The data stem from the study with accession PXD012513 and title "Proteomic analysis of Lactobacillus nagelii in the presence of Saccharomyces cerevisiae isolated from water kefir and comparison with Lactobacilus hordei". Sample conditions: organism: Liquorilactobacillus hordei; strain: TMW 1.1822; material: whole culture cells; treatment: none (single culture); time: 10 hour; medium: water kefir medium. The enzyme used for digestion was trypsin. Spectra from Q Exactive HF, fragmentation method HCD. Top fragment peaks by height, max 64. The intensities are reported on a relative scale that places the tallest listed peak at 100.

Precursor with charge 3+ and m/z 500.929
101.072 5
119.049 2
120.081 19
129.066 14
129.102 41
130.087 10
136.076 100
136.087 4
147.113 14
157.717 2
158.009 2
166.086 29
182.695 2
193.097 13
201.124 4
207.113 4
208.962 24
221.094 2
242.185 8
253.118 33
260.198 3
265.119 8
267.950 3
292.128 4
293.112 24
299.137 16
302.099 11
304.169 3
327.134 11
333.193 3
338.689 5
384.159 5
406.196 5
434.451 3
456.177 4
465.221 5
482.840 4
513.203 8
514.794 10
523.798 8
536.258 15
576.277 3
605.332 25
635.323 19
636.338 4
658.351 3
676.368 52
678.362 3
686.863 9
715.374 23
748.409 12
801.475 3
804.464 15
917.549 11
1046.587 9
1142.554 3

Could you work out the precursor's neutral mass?
By the relation M = (m/z − 1.00728) × 3, M is 1499.765 Da.

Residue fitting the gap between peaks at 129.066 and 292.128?
Peak-to-peak difference 163.062; matches tyrosine (Y), residue mass 163.063.

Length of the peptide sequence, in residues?
The peptide has 13 residues.

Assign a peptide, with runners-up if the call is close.
AGYYELKPSMTLK (very strong, 99%)

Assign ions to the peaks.
* 136.076 = immonium Y
* 676.368 = y6+
* 129.102 = y1-H2O+
* 605.332 = y10++
* 293.112 = int. YE
* 715.374 = y12++
* 299.137 = int. YY-CO
* 804.464 = y7+
* 129.066 = b2+
* 147.113 = y1+
* 193.097 = int. GY-CO
* 917.549 = y8+
* 327.134 = int. YY
* 514.794 = y9-H2O++
* 130.087 = y1-NH3+
* 1046.587 = y9+
* 686.863 = y11++
* 523.798 = y9++
* 265.119 = int. YE-CO
* 242.185 = y2-H2O+
* 338.689 = y6++
* 101.072 = a2+
* 406.196 = int. YEL
* 292.128 = b3+
* 456.177 = int. YYE
* 658.351 = y6-H2O+
* 260.198 = y2+
* 221.094 = int. GY

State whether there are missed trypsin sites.
It has none.

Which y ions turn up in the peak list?
y1, y2, y6, y7, y8, y9, y10, y11 and y12.